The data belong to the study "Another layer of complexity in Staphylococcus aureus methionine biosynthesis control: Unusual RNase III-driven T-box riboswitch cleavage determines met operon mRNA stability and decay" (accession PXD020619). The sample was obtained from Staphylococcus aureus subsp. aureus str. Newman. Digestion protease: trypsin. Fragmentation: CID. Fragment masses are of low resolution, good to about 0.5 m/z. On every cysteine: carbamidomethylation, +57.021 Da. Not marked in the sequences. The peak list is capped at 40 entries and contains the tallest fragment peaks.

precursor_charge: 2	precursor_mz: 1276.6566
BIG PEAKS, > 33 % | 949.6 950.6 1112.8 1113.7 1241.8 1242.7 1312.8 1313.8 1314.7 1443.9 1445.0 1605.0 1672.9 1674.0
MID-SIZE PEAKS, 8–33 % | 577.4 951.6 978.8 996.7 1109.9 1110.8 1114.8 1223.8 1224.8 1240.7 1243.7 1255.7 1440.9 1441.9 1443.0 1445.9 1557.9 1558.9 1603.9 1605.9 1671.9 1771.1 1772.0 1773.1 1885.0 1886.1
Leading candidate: IEIQNALVDLMAEYPFQEISTK
Chance of being right: 90%
Runners-up: n/a
Explained intensity: 49% | Neutral mass: 2551.299 Da | Order not fixed by the main ion series: I1-L7, P15-Q17, E18-K22
Identified fragments:
mz,ion
577.4,y5+
949.6,y8+
996.7,b9+
1109.9,b10+
1110.8,b10+ isotope
1112.8,y9+
1113.7,y9+ isotope
1223.8,b11-NH3+ or y10-H2O+
1224.8,y10-NH3+
1240.7,b11+
1241.8,y10+
1242.7,y10+ isotope
1312.8,y11+
1440.9,b13+
1443.9,y12+
1603.9,b14+
1671.9,y14+
1771.1,y15+